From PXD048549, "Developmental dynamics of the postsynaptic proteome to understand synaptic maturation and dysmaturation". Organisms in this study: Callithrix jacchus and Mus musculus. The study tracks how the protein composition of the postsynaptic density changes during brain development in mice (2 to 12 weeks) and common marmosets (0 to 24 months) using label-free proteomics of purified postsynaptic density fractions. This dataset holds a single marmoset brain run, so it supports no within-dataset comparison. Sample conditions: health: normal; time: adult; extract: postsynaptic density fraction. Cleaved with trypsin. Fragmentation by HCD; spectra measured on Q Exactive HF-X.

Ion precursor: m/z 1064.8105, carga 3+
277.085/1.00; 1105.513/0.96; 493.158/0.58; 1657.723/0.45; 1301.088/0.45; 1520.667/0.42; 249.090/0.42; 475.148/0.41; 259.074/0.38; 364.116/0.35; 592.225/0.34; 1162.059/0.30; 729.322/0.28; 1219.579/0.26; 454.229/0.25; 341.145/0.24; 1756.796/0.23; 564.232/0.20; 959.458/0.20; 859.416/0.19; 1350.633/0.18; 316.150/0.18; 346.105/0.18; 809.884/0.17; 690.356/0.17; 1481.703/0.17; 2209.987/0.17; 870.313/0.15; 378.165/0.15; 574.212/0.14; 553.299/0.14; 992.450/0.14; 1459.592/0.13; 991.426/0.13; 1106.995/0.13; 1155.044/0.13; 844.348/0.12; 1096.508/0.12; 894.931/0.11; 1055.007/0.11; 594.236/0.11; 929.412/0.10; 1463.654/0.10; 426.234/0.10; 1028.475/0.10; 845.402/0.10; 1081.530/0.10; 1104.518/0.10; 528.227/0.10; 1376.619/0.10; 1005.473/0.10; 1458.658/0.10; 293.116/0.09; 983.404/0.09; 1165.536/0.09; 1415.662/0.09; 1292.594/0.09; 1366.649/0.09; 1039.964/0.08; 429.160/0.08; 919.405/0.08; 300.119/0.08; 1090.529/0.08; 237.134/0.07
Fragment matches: 293.116: y2 +C[Carboxymethyl]L, 729.322: y6, 844.348: y7 +D, 991.426: y8 +F, 1104.518: y9 +L, 1376.619: y12 +GSQ, 1463.654: y13 +S, 1520.667: y14 +G, 1657.723: y15 +H, 1756.796: y16 +V, 992.450: y18^2+ +NI, 2209.987: y20 +PE, 1105.513: y20^2+, 1162.059: y21^2+ +I, 1219.579: y22^2+ +D, 1458.658: y26^2+, 277.085: b2 +M[Oxidation]E, 364.116: b3 +S, 493.158: b4 +E, 592.225: b5 +V, 870.313: b7 +YD, 983.404: b8 +I, 1301.088: b23^2+, 1350.633: b24^2+ +V, 1096.508: y20-H2O^2+, 259.074: b2-H2O, 300.119: b3-CH4SO, 346.105: b3-H2O, 429.160: b4-CH4SO, 475.148: b4-H2O, 528.227: b5-CH4SO, 574.212: b5-H2O, 919.405: b8-CH4SO, 1292.594: b23-NH3^2+, 249.090: a2, 564.232: a5, 237.134: internal VH, 316.150: internal SEV, 341.145: internal PEN, 378.165: internal VYD, 454.229: internal IPEN, 553.299: internal PENIV, 690.356: internal PENIVH
Best candidate: M[Oxidation]ESEVYDIPENIVHGSGSQLFDHVAEC[Carboxymethyl]L, confident, 99%
Error: +1.0 ppm
Share of listed intensity explained: 81%
Bonds covered: 20 of 27
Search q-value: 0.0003
Source protein: hexokinase (HK1, F7A7M9)
Species: Callithrix jacchus
Observed mass: 3191.410 Da
Specificity: one end was not made by the enzyme
Residues the ladder does not order: M1-E2, P9-E10, N11-I12, G17-Q19, A25-E26, C27-L28